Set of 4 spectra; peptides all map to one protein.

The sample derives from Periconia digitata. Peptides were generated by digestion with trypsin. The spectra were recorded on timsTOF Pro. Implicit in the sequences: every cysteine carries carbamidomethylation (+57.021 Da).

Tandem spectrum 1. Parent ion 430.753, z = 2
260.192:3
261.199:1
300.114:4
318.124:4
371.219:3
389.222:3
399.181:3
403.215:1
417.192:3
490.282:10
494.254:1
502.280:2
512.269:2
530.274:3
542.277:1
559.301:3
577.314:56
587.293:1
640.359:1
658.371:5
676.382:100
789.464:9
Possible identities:
1. ALVSTELK (firm, 99%)
Assigned peaks:
260.192:3 y2
261.199:1 ?
300.114:4 int. STE-18
318.124:4 int. STE
371.219:3 ?
389.222:3 ?
399.181:3 ?
403.215:1 ?
417.192:3 int. VSTE
490.282:10 y4
494.254:1 ?
502.280:2 ?
512.269:2 ?
530.274:3 ?
542.277:1 ?
559.301:3 y5-18
577.314:56 y5
587.293:1 ?
640.359:1 ?
658.371:5 y6-18
676.382:100 y6
789.464:9 y7

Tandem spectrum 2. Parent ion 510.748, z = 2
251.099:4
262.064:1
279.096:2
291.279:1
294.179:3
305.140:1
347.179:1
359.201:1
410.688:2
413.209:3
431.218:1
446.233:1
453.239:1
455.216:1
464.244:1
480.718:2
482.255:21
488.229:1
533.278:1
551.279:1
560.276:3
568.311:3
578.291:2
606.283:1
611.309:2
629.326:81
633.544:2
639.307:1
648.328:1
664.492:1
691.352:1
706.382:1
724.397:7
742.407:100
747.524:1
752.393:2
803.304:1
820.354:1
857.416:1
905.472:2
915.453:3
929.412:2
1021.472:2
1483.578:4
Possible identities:
1. DYLFSTFK (firm, 99%)
Assigned peaks:
251.099:4 a2
262.064:1 ?
279.096:2 b2
291.279:1 ?
294.179:3 y2
305.140:1 ?
347.179:1 ?
359.201:1 ?
410.688:2 ?
413.209:3 ?
431.218:1 ?
446.233:1 ?
453.239:1 y7^2
455.216:1 ?
464.244:1 y4-18
480.718:2 ?
482.255:21 y4
488.229:1 ?
533.278:1 ?
551.279:1 ?
560.276:3 ?
568.311:3 ?
578.291:2 ?
606.283:1 ?
611.309:2 y5-18
629.326:81 y5
633.544:2 ?
639.307:1 ?
648.328:1 ?
664.492:1 ?
691.352:1 ?
706.382:1 ?
724.397:7 y6-18
742.407:100 y6
747.524:1 ?
752.393:2 ?
803.304:1 ?
820.354:1 ?
857.416:1 ?
905.472:2 y7
915.453:3 ?
929.412:2 ?
1021.472:2 ?
1483.578:4 ?

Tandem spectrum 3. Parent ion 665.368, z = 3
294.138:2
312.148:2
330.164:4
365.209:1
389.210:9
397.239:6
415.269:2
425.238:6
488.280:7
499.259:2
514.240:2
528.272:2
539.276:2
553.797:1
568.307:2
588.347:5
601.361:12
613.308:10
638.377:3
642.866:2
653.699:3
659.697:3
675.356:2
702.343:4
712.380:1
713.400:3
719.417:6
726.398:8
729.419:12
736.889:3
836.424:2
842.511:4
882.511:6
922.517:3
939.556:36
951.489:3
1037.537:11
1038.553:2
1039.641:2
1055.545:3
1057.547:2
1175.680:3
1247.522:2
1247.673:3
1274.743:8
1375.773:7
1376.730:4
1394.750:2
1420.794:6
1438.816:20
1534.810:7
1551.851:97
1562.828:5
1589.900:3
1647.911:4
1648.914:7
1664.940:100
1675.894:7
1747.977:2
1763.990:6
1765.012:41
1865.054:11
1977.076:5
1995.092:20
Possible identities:
1. ETVINYVHVPLQLVGQGK (firm, 99%)
Assigned peaks:
294.138:2 ?
312.148:2 b3-18
330.164:4 b3
365.209:1 y7^2
389.210:9 y4
397.239:6 ?
415.269:2 ?
425.238:6 b4-18
488.280:7 y5
499.259:2 ?
514.240:2 int. NYVH
528.272:2 b9^2
539.276:2 b5-18
553.797:1 ?
568.307:2 ?
588.347:5 y11^2
601.361:12 y6
613.308:10 ?
638.377:3 ?
642.866:2 ?
653.699:3 ?
659.697:3 precursor-17^3
675.356:2 ?
702.343:4 b6-18
712.380:1 ?
713.400:3 ?
719.417:6 y13^2
726.398:8 ?
729.419:12 y7
736.889:3 ?
836.424:2 ?
842.511:4 y8
882.511:6 y16^2
922.517:3 y9-17
939.556:36 y9
951.489:3 ?
1037.537:11 b9-18
1038.553:2 ?
1039.641:2 ?
1055.545:3 b9
1057.547:2 ?
1175.680:3 y11
1247.522:2 ?
1247.673:3 b11-18
1274.743:8 y12
1375.773:7 ?
1376.730:4 b12-17
1394.750:2 ?
1420.794:6 y13-17
1438.816:20 ?
1534.810:7 y14-17
1551.851:97 y14
1562.828:5 ?
1589.900:3 ?
1647.911:4 y15-17
1648.914:7 y15-17 isotope
1664.940:100 y15
1675.894:7 ?
1747.977:2 ?
1763.990:6 y16
1765.012:41 ?
1865.054:11 y17
1977.076:5 ?
1995.092:20 ?

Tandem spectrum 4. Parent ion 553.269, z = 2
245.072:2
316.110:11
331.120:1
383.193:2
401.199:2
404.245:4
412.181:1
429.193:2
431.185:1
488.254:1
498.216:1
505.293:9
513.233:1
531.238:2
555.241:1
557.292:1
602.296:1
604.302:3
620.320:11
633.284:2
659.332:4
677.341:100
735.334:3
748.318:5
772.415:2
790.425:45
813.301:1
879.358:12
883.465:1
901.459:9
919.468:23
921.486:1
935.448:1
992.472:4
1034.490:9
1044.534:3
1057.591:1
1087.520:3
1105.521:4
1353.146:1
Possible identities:
1. ADELGDTGLSK (firm, 99%)
Assigned peaks:
245.072:2 int. DE
316.110:11 b3
331.120:1 int. GDTG
383.193:2 ?
401.199:2 a4
404.245:4 y4
412.181:1 ?
429.193:2 b4
431.185:1 ?
488.254:1 ?
498.216:1 ?
505.293:9 y5
513.233:1 ?
531.238:2 ?
555.241:1 ?
557.292:1 ?
602.296:1 ?
604.302:3 ?
620.320:11 y6
633.284:2 ?
659.332:4 y7-18
677.341:100 y7
735.334:3 ?
748.318:5 ?
772.415:2 y8-18
790.425:45 y8
813.301:1 ?
879.358:12 ?
883.465:1 ?
901.459:9 y9-18
919.468:23 y9
921.486:1 ?
935.448:1 ?
992.472:4 ?
1034.490:9 y10
1044.534:3 ?
1057.591:1 ?
1087.520:3 ?
1105.521:4 precursor
1353.146:1 ?

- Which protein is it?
  CAP20-like protein (PDIGIT_LOCUS8501, A0A9W4XNX9).

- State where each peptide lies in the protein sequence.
  ADELGDTGLSK (86-96), ETVINYVHVPLQLVGQGK (113-130), DYLFSTFK (131-138), ALVSTELK (156-163).

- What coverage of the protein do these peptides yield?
  Covered: 45 of 188 residues = 24%.